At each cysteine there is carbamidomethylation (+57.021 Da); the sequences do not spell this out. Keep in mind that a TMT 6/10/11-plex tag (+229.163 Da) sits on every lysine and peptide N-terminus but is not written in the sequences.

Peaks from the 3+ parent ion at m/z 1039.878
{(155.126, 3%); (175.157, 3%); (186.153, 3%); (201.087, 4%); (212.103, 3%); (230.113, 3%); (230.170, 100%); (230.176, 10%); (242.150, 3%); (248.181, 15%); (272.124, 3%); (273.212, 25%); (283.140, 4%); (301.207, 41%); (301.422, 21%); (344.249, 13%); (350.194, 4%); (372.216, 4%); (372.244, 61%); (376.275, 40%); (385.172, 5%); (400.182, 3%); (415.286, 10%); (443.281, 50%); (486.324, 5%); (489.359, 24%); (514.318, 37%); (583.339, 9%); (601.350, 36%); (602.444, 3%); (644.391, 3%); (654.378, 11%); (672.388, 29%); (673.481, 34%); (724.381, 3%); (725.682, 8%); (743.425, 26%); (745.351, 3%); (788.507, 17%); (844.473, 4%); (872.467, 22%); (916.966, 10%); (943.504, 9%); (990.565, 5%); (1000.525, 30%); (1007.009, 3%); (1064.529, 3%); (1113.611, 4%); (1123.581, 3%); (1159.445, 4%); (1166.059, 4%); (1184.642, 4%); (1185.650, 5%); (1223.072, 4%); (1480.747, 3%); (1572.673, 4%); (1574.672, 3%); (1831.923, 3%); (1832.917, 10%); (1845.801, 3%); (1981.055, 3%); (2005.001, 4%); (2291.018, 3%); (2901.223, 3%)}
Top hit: unassigned
Precursor neutral mass: 3116.612 Da

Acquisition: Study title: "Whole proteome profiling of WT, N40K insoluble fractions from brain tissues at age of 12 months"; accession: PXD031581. The origin of the sample is Mus musculus. Recorded for this sample: run type: fraction series; material: hippocampus; time: 12 months of age; extract: RIPA-insoluble fraction (8 M urea, 2% SDS); tmt mix: wild type and N40K transgenic; fraction: 28. The peptides result from digestion with trypsin. MS/MS on Q Exactive HF, fragmentation by HCD.